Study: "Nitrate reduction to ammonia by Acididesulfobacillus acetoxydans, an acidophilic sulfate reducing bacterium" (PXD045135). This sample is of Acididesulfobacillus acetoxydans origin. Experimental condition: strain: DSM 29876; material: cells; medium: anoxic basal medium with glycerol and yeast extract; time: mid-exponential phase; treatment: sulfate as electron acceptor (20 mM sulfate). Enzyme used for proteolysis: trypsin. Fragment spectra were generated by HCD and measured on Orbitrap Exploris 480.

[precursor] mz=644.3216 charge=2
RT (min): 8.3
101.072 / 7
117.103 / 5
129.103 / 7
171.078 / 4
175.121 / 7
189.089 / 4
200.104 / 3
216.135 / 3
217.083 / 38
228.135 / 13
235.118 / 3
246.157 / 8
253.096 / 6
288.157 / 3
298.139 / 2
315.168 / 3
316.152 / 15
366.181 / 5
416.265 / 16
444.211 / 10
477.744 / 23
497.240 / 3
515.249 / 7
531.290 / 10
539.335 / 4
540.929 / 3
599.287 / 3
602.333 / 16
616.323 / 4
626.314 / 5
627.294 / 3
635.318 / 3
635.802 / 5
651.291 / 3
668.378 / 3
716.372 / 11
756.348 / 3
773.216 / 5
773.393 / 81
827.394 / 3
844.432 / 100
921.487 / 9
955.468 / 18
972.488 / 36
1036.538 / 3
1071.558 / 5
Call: TDVQAGNADAVAR (prob. 99%)
Modified residues: none | Mass error: +5.6 ppm | Protein match: Uncharacterized protein (DEACI_1047, A0A8S0WM92) | Position in protein: 217-229 | Taxon: Acididesulfobacillus acetoxydans | Residues the ladder does not order: T1-D2, A10-V11
Matched peaks:
- 175.121: y1
- 246.157: y2
- 416.265: y4
- 531.290: y5
- 602.333: y6
- 716.372: y7
- 773.393: y8
- 844.432: y9
- 972.488: y10
- 1071.558: y11
- 217.083: b2
- 316.152: b3
- 444.211: b4
- 515.249: b5
- 955.468: y10-NH3
- 477.744: y10-H2O++
- 298.139: b3-H2O
- 497.240: b5-H2O
- 189.089: a2
- 288.157: a3
- 635.318: prec-H2O++
- 635.802: prec-NH3++
- 200.104: QA internal
- 228.135: VQ internal
- 101.072: imm Q